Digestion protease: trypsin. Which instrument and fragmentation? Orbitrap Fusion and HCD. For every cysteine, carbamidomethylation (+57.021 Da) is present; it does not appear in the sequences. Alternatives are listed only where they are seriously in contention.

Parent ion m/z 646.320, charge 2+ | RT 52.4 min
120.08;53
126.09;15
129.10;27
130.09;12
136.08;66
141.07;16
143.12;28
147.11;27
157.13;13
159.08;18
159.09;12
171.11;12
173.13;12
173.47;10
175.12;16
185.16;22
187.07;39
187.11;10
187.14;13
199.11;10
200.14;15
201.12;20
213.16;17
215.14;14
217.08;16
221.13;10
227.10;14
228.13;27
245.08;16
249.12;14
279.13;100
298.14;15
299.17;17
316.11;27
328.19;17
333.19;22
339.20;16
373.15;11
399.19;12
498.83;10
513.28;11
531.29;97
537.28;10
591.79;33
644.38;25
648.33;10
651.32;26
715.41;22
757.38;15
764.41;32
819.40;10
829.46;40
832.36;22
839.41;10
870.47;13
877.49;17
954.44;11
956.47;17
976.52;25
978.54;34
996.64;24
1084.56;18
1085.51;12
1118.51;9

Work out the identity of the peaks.
Imm-F 120.08, y1-H2O 129.10, y1-NH3 130.09, y1 147.11, a2 159.08, Imm-W 159.09, b2 187.07, int(NAL) 299.17, b3 316.11, y2 333.19, y4-H2O 513.28, y4 531.29, y5 644.38, y6 715.41, y7 829.46, y8 976.52

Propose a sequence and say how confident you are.
  ADEFNALPTWK (prob. 99%)

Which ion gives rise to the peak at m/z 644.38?
m/z 644.38: y5, the last 5 residues (LPTWK), charge 1+.